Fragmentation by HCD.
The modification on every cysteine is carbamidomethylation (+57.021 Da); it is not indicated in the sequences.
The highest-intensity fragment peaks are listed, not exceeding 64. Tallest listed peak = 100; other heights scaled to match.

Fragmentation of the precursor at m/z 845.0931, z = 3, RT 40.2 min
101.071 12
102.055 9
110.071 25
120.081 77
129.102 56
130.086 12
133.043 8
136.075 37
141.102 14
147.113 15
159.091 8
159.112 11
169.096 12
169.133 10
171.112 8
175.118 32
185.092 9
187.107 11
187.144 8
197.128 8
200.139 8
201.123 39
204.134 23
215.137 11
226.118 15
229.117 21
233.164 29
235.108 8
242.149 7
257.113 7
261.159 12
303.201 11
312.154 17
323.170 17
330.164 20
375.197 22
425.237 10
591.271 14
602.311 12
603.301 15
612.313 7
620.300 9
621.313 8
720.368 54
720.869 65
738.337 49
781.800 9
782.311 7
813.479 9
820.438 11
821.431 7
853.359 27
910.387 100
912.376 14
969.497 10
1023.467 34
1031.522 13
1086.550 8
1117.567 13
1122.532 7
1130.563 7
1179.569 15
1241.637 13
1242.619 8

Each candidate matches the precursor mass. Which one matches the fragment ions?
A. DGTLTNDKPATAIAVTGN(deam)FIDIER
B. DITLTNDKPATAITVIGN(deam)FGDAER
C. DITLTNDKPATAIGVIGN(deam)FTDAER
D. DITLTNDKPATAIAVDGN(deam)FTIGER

Answer: C (DITLTNDKPATAIGVIGN(deam)FTDAER).

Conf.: almost certain, 99%
Peak annotations:
102.055  immonium E
120.081  immonium F
141.102  PA-CO internal
169.096  PA internal
171.112  IG internal
175.118  y1
187.144  IT-CO internal
197.128  IT-H2O internal
201.123  a2
215.137  IT internal
229.117  b2
242.149  AIG internal
312.154  b3-H2O
330.164  b3
375.197  y3
425.237  b4-H2O
591.271  y5
612.313  b12-H2O++
621.313  b12++
738.337  y6
853.359  y7
910.387  y8
1023.467  y9
1122.532  y10
1179.569  y11
1241.637  b12